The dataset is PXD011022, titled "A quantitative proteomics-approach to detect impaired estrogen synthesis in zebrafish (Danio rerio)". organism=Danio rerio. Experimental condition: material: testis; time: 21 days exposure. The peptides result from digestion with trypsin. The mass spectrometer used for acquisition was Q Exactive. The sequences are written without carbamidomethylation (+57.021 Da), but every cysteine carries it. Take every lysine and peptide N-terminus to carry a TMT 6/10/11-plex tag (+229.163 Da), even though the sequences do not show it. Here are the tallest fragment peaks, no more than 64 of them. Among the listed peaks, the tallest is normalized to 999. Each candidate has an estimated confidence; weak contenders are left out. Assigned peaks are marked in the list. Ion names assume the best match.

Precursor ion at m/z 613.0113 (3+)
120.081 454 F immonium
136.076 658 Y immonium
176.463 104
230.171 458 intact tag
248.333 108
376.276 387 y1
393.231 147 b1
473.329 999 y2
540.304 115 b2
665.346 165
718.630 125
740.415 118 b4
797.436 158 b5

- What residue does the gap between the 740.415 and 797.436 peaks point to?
  Gap: 57.021 | Match: glycine (G) | Residue mass: 57.021

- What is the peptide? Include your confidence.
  {"YFISGFTGYVPK": "99%"}